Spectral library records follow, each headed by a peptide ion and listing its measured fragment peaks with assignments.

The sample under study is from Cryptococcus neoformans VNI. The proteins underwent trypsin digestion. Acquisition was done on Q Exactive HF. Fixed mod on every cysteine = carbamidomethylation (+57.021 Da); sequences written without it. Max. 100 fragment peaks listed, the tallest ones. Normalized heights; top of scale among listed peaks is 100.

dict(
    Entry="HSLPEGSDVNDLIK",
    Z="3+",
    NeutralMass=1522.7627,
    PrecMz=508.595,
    productMz=[55.055, 56.050, 60.045, 69.071, 70.066, 72.081, 74.061, 84.045, 84.081, 86.097, 87.056, 88.040, 101.071, 102.055, 104.053, 110.072, 116.071, 120.081, 129.102, 130.086, 133.061, 136.076, 142.050, 143.118, 147.113, 157.133, 167.093, 169.097, 169.134, 171.113, 171.149, 173.128, 175.119, 177.102, 183.113, 185.128, 185.165, 187.071, 187.108, 187.144, 197.128, 201.123, 203.066, 204.134, 215.139, 217.133, 225.098, 227.103, 229.118, 233.165, 244.092, 245.128, 246.142, 246.156, 253.093, 260.196, 266.161, 282.642, 290.161, 294.156, 294.181, 311.153, 320.171, 326.171, 338.182, 343.161, 357.176, 368.204, 373.281, 378.716, 383.215, 394.172, 403.675, 404.213, 425.891, 435.235, 452.266, 458.749, 461.248, 479.235, 495.734, 502.592, 511.274, 534.781, 545.270, 552.281, 559.281, 564.278, 583.308, 593.274, 602.350, 621.299, 623.313, 638.334, 638.829, 640.317, 643.281, 701.417, 816.442, 921.483],
    relInt=[2, 3, 8, 3, 36, 41, 4, 16, 6, 100, 6, 5, 28, 5, 10, 20, 3, 18, 10, 6, 3, 8, 2, 3, 15, 7, 4, 3, 2, 3, 3, 4, 5, 3, 5, 4, 3, 5, 4, 2, 2, 12, 5, 2, 2, 16, 9, 4, 12, 3, 8, 11, 2, 3, 2, 3, 2, 3, 3, 3, 3, 3, 2, 2, 17, 2, 7, 2, 2, 2, 3, 2, 3, 3, 3, 2, 3, 8, 23, 3, 3, 2, 3, 6, 2, 2, 2, 4, 9, 3, 12, 7, 4, 2, 4, 2, 2, 5, 3, 2],
    annotation=["", "", "S immonium", "", "P immonium", "V immonium", "y(1)++", "E-H2O immonium", "K-NH3 immonium", "L/I immonium", "N immonium", "D immonium", "", "E immonium", "", "H immonium", "", "", "y(1)-H2O+", "y(1)-NH3+", "", "", "", "", "y(1)+", "", "", "", "", "", "", "int SL-CO", "", "", "int SL-H2O", "", "", "int EG", "", "y(3)++", "", "int SL", "int SD", "", "", "", "b(2)+", "int PE", "int DL", "", "", "", "", "", "", "y(2)+", "", "b(5)++", "", "", "", "b(6)++", "b(3)-H2O+", "", "b(3)+", "int NDL", "", "", "y(3)+", "", "", "", "", "", "", "b(4)+", "", "", "", "", "", "precursor-H2O+++", "", "", "y(10)++", "", "", "b(5)+", "", "", "y(5)+", "b(6)+", "", "", "", "", "", "y(6)+", "y(7)+", ""]
)
P(correct): 99%